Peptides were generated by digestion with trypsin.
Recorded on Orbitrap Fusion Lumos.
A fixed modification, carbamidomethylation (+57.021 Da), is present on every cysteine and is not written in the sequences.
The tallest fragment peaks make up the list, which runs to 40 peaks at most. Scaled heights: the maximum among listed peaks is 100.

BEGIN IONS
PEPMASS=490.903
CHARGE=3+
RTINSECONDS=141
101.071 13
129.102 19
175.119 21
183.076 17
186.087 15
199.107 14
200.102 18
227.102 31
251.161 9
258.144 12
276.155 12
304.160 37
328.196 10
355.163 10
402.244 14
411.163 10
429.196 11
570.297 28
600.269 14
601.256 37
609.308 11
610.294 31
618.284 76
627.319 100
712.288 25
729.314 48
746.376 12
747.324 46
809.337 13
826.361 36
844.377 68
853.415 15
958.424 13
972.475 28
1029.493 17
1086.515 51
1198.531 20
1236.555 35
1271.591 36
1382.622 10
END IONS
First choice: KAQGQGGPEQGEER, very strong, 99%
PTMs: none; Molecular formula: C58H95N21O24; Bonds covered: 8 of 13; Neutral mass: 1469.687 Da; Order not shown by the fragments: K1-Q3, G4-Q5, Q10-E12
Peak identities: {"y1": 175.119, "y2": 304.160, "y5": 618.284, "y6": 747.324, "y7": 844.377, "y9": 958.424, "b3": 328.196, "b6": 570.297, "b7": 627.319, "b9": 853.415, "y5-H2O": 600.269, "y5-NH3": 601.256, "y6-H2O": 729.314, "y7-H2O": 826.361, "b7-H2O": 609.308, "b7-NH3": 610.294, "int QG": 186.087, "int PE-CO": 199.107, "int AQ": 200.102, "int PE": 227.102, "int PEQ": 355.163, "immonium Q": 101.071}